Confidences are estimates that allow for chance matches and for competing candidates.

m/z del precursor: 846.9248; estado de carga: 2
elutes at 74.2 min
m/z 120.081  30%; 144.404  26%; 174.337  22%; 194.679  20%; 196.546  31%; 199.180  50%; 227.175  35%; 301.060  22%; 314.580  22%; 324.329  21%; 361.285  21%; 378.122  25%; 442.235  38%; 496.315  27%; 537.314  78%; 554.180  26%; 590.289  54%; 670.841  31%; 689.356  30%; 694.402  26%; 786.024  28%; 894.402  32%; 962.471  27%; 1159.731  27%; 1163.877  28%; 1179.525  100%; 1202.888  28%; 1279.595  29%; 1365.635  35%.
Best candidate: ILTSVGC[Carbamidomethyl]C[Carbamidomethyl]IVGQTER
Match probability: 90%
Other candidates: none in contention
Elemental formula: C69H121N21O24S2 | Calculated monoisotopic mass: 1691.8335 Da | Precursor error: +0.9 ppm | Explained intensity: 37% | Protein match: Thymidine phosphorylase (TYMP, A0A671W9R7) | Protein positions: 200-214 | Protein's organism: Sparus aurata | Order not fixed by the main ion series: S4-V5, G6-C7, C8-I9, G11-R15
Assigned peaks:
a2 199.18
b2 227.18
b5-H2O 496.32
y5 590.29
y6 689.36
y8 962.47
y10 1179.53
y12 1365.64

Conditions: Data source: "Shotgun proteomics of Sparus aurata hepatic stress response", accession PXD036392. Sample source (organism): Sparus aurata. Experimental condition: material: liver; trial: hypoxia; time: 48 h. The protease here was trypsin. MS/MS acquired on Q Exactive.